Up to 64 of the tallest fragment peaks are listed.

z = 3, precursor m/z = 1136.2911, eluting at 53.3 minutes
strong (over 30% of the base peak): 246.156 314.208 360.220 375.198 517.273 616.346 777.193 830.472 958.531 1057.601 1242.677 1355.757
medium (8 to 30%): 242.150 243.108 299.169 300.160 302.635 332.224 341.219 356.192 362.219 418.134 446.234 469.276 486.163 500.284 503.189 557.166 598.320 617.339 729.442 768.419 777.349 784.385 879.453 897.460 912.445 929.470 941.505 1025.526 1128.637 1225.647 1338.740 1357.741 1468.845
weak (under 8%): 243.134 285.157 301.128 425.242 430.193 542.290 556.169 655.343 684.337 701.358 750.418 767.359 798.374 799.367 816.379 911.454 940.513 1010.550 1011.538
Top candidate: SLIWNSDLIEGLELQNLLINAVQTIVAAEAR (secure, 99%)
Mods: none; Theoretical neutral mass: 3405.8508 Da; Error: +0.2 ppm; Intensity explained: 69%; Observed mass: 3405.851 Da
Fragment ions:
1242.677: y12+
958.531: y9+
1057.601: y10+
517.273: y5+
246.156: y2+
616.346: y6+
1355.757: y13+
830.472: y8+
314.208: b3+
375.198: y3+
1128.637: y11+
446.234: y4+
1468.845: y14+
356.192: int. LQN
341.219: int. NLL
912.445: b8-NH3+
503.189: int. WNSD
1225.647: y12-NH3+
300.160: y6-NH3++
500.284: b4+
929.470: b8+
941.505: y9-NH3+
299.169: int. INA
598.320: y6-H2O+
469.276: int. LQNL
1025.526: b9-NH3+
242.150: int. LQ
1338.740: y13-NH3+
243.108: int. QN
301.128: int. WN
243.134: int. IE
816.379: b7+
940.513: y9-H2O+
798.374: b7-H2O+
684.337: b6-NH3+
911.454: b8-H2O+
799.367: b7-NH3+
285.157: int. NAV
701.358: b6+
430.193: int. NSDL

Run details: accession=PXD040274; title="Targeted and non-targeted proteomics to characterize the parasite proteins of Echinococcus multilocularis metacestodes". Organism: Echinococcus multilocularis. Recorded for this sample: material: metacestode vesicle tissue; method: nanoLC C18, Q Exactive, data-dependent label-free. Proteolytic enzyme: trypsin. Fragmentation: HCD.